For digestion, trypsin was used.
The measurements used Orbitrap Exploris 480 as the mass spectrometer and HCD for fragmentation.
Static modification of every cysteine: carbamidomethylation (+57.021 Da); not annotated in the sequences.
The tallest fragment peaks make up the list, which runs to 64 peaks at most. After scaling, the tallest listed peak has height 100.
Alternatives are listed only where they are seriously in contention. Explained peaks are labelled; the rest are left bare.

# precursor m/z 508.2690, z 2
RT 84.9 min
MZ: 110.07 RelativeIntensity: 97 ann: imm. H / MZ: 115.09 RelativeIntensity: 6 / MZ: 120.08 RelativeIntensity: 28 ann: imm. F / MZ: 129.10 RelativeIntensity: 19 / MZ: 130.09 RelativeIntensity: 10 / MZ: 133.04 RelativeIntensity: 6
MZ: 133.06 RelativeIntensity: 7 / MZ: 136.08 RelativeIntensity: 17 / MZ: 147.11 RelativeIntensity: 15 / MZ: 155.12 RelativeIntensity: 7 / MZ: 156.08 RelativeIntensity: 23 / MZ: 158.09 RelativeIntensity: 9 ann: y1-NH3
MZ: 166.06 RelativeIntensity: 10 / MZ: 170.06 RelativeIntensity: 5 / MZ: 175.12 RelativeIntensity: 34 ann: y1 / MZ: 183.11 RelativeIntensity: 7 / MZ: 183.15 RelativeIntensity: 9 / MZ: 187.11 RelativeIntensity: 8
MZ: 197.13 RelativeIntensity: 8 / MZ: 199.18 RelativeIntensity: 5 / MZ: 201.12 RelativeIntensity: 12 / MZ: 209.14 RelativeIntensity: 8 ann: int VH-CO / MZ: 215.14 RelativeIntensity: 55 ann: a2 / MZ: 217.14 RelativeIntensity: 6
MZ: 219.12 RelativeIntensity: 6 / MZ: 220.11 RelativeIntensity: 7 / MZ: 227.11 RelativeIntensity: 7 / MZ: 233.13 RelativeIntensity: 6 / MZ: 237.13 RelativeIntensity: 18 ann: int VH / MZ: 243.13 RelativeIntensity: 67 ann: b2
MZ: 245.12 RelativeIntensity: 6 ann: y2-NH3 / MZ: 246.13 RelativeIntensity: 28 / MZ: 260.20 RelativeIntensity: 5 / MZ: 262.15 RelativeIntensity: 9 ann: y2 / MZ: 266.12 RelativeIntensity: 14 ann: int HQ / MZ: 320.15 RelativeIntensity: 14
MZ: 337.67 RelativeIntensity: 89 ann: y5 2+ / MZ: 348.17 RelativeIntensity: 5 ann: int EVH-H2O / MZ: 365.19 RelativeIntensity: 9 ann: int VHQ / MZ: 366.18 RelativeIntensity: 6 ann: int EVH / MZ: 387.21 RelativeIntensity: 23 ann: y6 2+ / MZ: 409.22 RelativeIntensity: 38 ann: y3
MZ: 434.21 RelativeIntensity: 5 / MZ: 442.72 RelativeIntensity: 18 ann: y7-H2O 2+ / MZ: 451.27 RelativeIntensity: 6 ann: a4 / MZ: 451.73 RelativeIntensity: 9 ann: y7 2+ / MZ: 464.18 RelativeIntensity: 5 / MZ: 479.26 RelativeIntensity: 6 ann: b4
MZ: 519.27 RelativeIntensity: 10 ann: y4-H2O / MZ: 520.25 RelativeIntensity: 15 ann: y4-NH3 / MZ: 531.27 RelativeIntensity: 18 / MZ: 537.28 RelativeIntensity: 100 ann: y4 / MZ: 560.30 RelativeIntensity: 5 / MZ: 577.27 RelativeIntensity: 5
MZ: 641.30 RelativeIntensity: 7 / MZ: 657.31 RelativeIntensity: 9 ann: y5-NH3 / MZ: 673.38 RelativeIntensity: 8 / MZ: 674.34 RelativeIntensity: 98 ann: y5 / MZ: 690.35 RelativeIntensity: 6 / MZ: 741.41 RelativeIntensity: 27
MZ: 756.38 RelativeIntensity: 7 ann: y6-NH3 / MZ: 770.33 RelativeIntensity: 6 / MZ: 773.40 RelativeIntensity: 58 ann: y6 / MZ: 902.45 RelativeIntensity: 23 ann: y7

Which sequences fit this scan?
LEVHQFSR
Match probability: 99%
Not ruled out: none

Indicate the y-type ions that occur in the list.
y1, y2, y3, y4, y5, y6 and y7.

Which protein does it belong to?
Spectrin beta chain, non-erythrocytic 1 (Sptbn1, Q62261), residues 2017 to 2024.

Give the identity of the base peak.
For m/z 537.28, the assignment is y4: the last 4 residues (QFSR), charge 1+.

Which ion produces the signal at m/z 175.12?
That's y1 at m/z 175.12, in other words the last residue (R), charge 1+.